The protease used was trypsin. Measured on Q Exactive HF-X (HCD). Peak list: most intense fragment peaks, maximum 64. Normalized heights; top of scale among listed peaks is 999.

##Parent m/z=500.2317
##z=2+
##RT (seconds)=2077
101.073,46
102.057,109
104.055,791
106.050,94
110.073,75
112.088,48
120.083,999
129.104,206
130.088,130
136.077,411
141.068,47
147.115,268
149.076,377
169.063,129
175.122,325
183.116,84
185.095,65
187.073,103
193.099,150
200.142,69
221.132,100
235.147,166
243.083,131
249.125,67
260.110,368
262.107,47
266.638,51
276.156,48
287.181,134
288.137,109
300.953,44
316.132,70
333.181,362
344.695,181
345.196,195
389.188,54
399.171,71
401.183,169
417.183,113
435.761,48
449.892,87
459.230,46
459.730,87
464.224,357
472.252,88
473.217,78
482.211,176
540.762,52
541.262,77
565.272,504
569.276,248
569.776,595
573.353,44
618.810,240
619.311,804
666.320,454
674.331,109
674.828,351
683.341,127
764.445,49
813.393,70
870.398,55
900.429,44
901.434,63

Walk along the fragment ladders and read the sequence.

Precursor record: m/z 500.2317 | charge 2+ | neutral mass 998.449 Da.

y-ion ladder, read starting at the C-terminus, from H2O plus a proton (19.018):
y1 147.115: +128.097 = K
y2 276.156: +129.041 = E
y3 333.181: +57.025 = G
y4 464.224: +131.043 = M
y5 565.272: +101.048 = T
y6 666.320: +101.048 = T
y7 813.393: +147.073 = F
The whole peptide (MH+) lies 186.06 above the last y ion, matching a gap that could be W, or A + D, or E + G

Combined: [gap 186.06]FTTMGEK. These steps give only the mass of each gap.

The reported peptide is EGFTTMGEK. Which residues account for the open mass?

The gap of 186.06 is EG, calculated 186.064.
Peptide mass: 998.438 Da (calculated).

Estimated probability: 0.99
Ions assigned: 120.083 -> imm. F | 104.055 -> imm. M | 565.272 -> y5 | 666.320 -> y6 | 333.181 -> y3 | 464.224 -> y4 | 147.115 -> y1 | 129.104 -> y1-18 | 130.088 -> y1-17 | 169.063 -> b2-18 | 417.183 -> b4-18 | 102.057 -> a1 | 187.073 -> b2 | 316.132 -> b3-18 | 813.393 -> y7 | 276.156 -> y2